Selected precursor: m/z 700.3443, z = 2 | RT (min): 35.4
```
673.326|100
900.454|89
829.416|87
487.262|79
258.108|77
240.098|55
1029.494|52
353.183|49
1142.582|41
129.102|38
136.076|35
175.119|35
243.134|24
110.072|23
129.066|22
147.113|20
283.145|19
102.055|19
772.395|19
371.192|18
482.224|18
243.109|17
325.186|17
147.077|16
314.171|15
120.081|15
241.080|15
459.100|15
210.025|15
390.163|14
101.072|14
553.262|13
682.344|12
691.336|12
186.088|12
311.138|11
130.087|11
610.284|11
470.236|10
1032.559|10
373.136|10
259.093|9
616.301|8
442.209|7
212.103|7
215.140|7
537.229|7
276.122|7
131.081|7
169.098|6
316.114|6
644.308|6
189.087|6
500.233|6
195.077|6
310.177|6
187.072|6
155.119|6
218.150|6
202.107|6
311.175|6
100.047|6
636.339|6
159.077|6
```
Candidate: EQLEAGVGEPSQR - 99%
PTMs: none | Formula: C57H94N18O23 | Explained intensity: 68% | Bond coverage: 9 of 12 | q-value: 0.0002 | Protein match: aspartate--tRNA ligase (ASPRS, D7FL56) | Residues: 136-148 | Observed mass: 1398.674 Da | Residues the ladder does not order: E1-Q2, P10-Q12
Labelled peaks: Q immonium = 101.072; a1 = 102.055; AG internal = 129.066; GE-CO internal = 159.077; y1 = 175.119; GE internal = 187.072; LE-CO internal = 215.140; b2-H2O = 240.098; b2-NH3 = 241.080; LE internal = 243.134; b2 = 258.108; LEA internal = 314.171; b3-H2O = 353.183; b3 = 371.192; y4-NH3 = 470.236; b4-H2O = 482.224; y4 = 487.262; b4 = 500.233; b5-H2O = 553.262; b6-H2O = 610.284; y5 = 616.301; y6 = 673.326; precursor-H2O²⁺ = 691.336; y7 = 772.395; y8 = 829.416; y9 = 900.454; y10 = 1029.494; y11 = 1142.582

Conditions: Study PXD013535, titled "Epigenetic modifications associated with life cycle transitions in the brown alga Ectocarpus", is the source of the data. The biological material was derived from Ectocarpus siliculosus. Recorded for this sample: strain: Ec32; material: histones from isolated nuclei; extract: acid-extracted histones, SDS-PAGE gel band, protease digest. Protein digestion was performed with trypsin. Fragmentation by HCD; spectra measured on Q Exactive HF-X.